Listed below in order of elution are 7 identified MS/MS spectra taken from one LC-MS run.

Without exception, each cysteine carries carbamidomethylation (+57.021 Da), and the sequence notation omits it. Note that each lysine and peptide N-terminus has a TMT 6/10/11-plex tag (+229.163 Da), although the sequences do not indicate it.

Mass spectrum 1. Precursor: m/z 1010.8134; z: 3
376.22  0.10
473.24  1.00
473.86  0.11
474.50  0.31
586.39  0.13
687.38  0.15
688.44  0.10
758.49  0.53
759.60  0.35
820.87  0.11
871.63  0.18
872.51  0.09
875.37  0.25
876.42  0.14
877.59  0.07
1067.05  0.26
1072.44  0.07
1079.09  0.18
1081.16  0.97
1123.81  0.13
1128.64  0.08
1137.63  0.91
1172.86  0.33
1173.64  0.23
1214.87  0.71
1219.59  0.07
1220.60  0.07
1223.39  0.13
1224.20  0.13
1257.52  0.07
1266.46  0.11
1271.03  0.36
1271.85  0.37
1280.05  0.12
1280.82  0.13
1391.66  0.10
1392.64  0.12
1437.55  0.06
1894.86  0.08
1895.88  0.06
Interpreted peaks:
376.22,y1
586.39,y3
687.38,y4
758.49,y5
871.63,y6
1137.63,y8
820.87,y12++
875.37,b7
1219.59,b10
1391.66,b12
1172.86,b20++
1223.39,b21++
1280.05,b22++
1257.52,y21-NH3++
1072.44,b9-H2O
473.24,y2 or a3
1271.03,b22-H2O++ or b22-NH3++
872.51,y6 isotope
876.42,b7 isotope
Top candidate: AAEMGADSQEGDEEEDEHIATIPK
How sure: 0.90

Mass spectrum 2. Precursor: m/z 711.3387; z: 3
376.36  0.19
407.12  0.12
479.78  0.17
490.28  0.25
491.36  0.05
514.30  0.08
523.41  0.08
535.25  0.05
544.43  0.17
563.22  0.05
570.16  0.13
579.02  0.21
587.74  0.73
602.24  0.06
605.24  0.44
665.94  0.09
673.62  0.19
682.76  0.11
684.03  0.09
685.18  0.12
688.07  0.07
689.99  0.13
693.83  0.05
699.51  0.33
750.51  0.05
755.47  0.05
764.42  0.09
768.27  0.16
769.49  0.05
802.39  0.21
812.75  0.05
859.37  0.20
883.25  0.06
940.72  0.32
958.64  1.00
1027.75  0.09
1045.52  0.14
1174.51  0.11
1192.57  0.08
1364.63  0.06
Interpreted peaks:
376.36,y1
490.28,y2
605.24,y3
768.27,y4
883.25,y5
940.72,y6
544.43,y7++
1174.51,y8
587.74,y8++
665.94,y10++
602.24,b3
802.39,b5
859.37,b6
958.64,b7
479.78,b7++
1045.52,b8
523.41,b8++
1192.57,b9
1364.63,b11
682.76,b11++
764.42,b12++
750.51,y4-H2O
535.25,y7-H2O++
579.02,y8-H2O++
514.30,b8-H2O++
755.47,b12-H2O++
812.75,b13-H2O++
491.36,y2 isotope
Top candidate: WGEAEGVSM[Oxidation]GDYDNK
How sure: 0.99

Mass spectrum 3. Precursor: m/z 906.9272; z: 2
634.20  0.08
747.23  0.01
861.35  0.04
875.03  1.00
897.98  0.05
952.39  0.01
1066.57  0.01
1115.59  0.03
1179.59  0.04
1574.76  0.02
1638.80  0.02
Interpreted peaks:
952.39,y8
1179.59,y10
634.20,b3
747.23,b4
861.35,b5
1638.80,b12
897.98,p-H2O++
Top candidate: ECDINPLM[Oxidation]AYADR
How sure: 0.90

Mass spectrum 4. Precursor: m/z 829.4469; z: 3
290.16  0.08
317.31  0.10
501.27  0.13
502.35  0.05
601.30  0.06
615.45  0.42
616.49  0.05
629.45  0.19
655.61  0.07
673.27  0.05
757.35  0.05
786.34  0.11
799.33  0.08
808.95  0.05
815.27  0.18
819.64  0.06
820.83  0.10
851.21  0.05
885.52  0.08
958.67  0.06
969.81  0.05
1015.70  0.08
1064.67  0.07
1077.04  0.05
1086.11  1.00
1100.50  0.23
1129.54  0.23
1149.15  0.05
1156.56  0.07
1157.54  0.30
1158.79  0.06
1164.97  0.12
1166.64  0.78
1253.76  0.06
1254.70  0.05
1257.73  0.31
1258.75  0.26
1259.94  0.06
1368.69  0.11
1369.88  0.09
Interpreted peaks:
1257.73,y12
629.45,y12++
851.21,y16++
317.31,b1
501.27,b3
673.27,b5
786.34,b6
885.52,b7
615.45,b10++
1064.67,b19++
1100.50,b20++
1156.56,b21++
601.30,y5-NH3
815.27,y8-H2O
502.35,b3 isotope
1258.75,y12 isotope
Top candidate: SPSATIVMGRPPMVGTGCVALR
How sure: 0.90

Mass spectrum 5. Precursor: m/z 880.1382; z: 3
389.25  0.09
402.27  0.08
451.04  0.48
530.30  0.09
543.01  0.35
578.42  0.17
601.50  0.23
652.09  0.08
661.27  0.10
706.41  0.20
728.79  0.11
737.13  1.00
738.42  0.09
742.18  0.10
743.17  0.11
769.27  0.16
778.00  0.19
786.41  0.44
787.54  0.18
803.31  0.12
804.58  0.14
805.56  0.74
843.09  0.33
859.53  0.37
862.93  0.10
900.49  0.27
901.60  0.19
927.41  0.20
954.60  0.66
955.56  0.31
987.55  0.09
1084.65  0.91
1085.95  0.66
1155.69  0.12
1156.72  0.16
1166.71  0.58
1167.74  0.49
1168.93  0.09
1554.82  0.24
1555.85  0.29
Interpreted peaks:
706.41,y6
402.27,y7++
900.49,y8
451.04,y8++
987.55,y9
1084.65,y10
543.01,y10++
1155.69,y11
578.42,y11++
737.13,y14++
530.30,y15+++
843.09,y16++
927.41,y18++
786.41,b4
954.60,b6
1166.71,b8
1554.82,b12
778.00,b12++
787.54,b4 isotope
901.60,y8 isotope
955.56,b6 isotope
1167.74,b8 isotope
1555.85,b12 isotope
Top candidate: LEWQPAPDPGYAPSPPPIIHAR
How sure: 0.90

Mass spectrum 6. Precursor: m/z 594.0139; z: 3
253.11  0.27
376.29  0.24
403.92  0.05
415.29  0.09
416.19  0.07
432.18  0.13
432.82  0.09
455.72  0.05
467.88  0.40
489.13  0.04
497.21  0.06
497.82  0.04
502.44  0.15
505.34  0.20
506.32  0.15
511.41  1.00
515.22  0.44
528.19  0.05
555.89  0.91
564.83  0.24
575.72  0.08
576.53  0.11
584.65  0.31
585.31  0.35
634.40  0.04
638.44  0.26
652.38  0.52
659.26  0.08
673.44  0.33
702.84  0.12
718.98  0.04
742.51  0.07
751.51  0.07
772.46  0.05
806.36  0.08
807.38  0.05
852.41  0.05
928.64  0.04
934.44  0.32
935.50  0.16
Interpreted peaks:
376.29,y1
505.34,y2
253.11,y2++
652.38,y3
751.51,y4
852.41,y5
928.64,b7
515.22,b8++
564.83,b9++
638.44,b10++
702.84,b11++
634.40,y3-H2O
455.72,b7-H2O++
555.89,b9-H2O++
Top candidate: LNEAASITVFEK
How sure: 0.90

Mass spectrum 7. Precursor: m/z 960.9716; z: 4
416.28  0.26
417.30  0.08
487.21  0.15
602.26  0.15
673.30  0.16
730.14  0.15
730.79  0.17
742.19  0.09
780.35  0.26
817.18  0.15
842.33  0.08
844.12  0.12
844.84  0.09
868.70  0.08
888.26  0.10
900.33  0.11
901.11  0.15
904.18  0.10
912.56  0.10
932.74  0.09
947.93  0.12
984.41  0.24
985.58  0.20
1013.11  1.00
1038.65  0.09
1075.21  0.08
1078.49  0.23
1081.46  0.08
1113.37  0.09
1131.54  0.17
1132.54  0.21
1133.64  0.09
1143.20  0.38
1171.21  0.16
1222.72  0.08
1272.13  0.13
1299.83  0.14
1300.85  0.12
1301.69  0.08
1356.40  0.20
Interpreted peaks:
416.28,y4
487.21,y5
602.26,y6
673.30,y7
730.14,y8
817.18,y9
888.26,y10
780.35,y18++
844.12,y19++
900.33,y20++
984.41,b6
1131.54,b7
1299.83,b9
1078.49,b18++
417.30,y4 isotope
1300.85,b9 isotope
Top candidate: MLEAYFFPAPASESATVLQGTDPAASAASGADAPSGR
How sure: 0.90

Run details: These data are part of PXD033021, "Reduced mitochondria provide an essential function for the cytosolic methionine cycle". The material is from Paratrimastix pyriformis. Sample conditions: material: cells; tmt channels: differential centrifugation subcellular fractions (LOPIT). The sample was digested using trypsin. Acquisition details: instrument Orbitrap Fusion, fragmentation CID. Low-resolution MS/MS; allow 0.5 m/z on fragment masses.